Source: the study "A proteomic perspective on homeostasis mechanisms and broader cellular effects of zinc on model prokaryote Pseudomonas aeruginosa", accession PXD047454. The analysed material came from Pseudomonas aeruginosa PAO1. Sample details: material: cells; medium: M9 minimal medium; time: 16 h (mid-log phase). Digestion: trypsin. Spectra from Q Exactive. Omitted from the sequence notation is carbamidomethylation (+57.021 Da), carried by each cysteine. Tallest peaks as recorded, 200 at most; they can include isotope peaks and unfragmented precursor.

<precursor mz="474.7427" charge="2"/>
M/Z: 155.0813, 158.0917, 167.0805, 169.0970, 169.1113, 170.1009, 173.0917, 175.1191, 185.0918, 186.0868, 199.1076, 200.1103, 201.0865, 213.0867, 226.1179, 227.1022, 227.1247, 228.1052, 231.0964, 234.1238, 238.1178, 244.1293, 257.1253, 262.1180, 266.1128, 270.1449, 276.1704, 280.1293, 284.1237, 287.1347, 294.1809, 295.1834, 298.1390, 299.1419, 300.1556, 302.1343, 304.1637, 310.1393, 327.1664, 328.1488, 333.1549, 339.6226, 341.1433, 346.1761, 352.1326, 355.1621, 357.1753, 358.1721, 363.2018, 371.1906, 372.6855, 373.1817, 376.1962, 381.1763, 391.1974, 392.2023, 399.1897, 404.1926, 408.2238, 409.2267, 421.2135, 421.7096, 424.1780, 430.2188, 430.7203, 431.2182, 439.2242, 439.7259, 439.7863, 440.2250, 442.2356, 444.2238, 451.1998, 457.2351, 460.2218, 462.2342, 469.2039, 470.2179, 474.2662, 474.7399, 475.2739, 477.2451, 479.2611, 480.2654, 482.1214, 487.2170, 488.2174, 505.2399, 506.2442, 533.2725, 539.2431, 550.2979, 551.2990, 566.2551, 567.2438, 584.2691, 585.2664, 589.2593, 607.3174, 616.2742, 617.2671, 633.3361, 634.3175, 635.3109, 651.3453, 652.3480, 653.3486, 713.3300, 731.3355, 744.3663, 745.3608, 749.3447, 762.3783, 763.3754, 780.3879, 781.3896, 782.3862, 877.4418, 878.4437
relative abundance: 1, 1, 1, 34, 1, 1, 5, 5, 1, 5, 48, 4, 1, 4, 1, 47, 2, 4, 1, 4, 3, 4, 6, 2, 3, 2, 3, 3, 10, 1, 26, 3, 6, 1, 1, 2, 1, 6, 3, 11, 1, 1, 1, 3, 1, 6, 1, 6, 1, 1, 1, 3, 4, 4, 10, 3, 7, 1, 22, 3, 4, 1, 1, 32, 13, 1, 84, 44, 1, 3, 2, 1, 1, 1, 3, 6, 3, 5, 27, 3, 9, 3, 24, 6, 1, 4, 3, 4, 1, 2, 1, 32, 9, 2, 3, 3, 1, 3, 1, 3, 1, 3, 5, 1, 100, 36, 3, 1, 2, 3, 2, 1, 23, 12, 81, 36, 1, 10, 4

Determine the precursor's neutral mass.
Mass (neutral) 947.471 Da, computed as (m/z − 1.00728) × 2.

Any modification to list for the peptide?
No, there is none to report.

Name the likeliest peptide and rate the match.
APETAANFK [0.99]

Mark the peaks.
294.1809,y2
408.2238,y3
479.2611,y4
550.2979,y5
651.3453,y6
780.3879,y7
877.4418,y8
439.2242,y8++
169.0970,b2
298.1390,b3
399.1897,b4
276.1704,y2-H2O
391.1974,y3-NH3
462.2342,y4-NH3
533.2725,y5-NH3
633.3361,y6-H2O
634.3175,y6-NH3
762.3783,y7-H2O
430.2188,y8-H2O++
280.1293,b3-H2O
381.1763,b4-H2O
270.1449,a3
371.1906,a4
474.7399,prec++
155.0813,int. TA-H2O
158.0917,int. AN-CO
173.0917,int. TA
186.0868,int. AN
199.1076,int. PE-CO
213.0867,int. ET-H2O
226.1179,int. TAA-H2O
227.1022,int. PE
231.0964,int. ET
234.1238,int. NF-CO
244.1293,int. TAA
257.1253,int. AAN
262.1180,int. NF
284.1237,int. ETA-H2O
302.1343,int. ETA
310.1393,int. PET-H2O
328.1488,int. PET
333.1549,int. ANF
358.1721,int. TAAN
404.1926,int. AANF
584.2691,int. PETAAN
170.1009,b2 M+1
200.1103,int. PE-CO M+1
228.1052,int. PE M+1
295.1834,y2 M+1
299.1419,b3 M+1
392.2023,y3-NH3 M+1
409.2267,y3 M+1
430.7203,y8-H2O++ M+1
431.2182,y8-H2O++ M+2
439.7259,y8++ M+1
440.2250,y8++ M+2
480.2654,y4 M+1
551.2990,y5 M+1
652.3480,y6 M+1
653.3486,y6 M+2
763.3754,y7-H2O M+1
781.3896,y7 M+1
782.3862,y7 M+2
878.4437,y8 M+1